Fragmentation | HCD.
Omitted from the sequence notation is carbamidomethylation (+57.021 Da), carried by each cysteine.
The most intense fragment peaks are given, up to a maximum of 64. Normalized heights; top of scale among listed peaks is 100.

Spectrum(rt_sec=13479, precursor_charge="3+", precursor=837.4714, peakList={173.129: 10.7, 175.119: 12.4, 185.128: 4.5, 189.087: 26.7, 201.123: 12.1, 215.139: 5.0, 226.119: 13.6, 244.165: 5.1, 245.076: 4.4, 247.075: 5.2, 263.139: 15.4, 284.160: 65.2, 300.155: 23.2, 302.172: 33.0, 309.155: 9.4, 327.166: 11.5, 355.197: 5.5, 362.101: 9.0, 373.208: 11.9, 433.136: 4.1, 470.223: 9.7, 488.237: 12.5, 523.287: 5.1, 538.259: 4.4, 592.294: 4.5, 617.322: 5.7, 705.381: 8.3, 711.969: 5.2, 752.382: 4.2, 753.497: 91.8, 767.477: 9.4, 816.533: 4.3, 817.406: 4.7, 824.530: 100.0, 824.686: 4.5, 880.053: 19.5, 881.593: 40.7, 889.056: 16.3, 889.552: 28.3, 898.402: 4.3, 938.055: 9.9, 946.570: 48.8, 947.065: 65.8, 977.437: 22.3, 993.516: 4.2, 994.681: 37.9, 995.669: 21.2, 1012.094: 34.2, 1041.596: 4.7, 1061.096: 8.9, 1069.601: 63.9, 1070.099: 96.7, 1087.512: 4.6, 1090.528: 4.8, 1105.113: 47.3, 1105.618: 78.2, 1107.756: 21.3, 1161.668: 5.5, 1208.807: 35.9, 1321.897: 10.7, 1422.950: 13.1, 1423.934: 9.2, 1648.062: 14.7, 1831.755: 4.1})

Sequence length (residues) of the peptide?
The peptide is 23 residues long.

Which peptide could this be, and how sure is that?
  TSLADMDEPQTLTLLKPVLGVLR (prob. 0.99)

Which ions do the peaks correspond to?
173.129 internal SL-CO
175.119 y1
185.128 internal LA
189.087 b2
201.123 internal SL
215.139 internal TL
226.119 internal PQ
245.076 internal DE
247.075 internal DM
284.160 b3-H2O
300.155 internal LAD
302.172 b3
309.155 internal PQT-H2O
327.166 internal PQT
355.197 b4-H2O
362.101 internal DMD
373.208 b4
433.136 internal ADMD
470.223 b5-H2O
488.237 b5
711.969 y13^2
753.497 y7
824.530 y15^2
880.053 y16-H2O^2
881.593 y8
889.056 y16^2
889.552 y16^2 iso1
938.055 y17-NH3^2
946.570 y17^2
947.065 y17^2 iso1
994.681 y9
1012.094 y18^2
1061.096 y19-NH3^2
1069.601 y19^2
1070.099 y19^2 iso1
1105.113 y20^2
1105.618 y20^2 iso1
1107.756 y10
1161.668 y21^2
1208.807 y11
1321.897 y12
1422.950 y13
1648.062 y15

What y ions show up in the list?
y1, y7, y8, y9, y10, y11, y12, y13, y15, y16, y17, y18, y19, y20 and y21.

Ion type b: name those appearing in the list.
b2, b3, b4 and b5.

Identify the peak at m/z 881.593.
Ion y8 is the peak at m/z 881.593: the last 8 residues (KPVLGVLR), charge 1+.

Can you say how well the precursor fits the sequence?
Theoretical m/z 837.4681; mass error +3.9 ppm.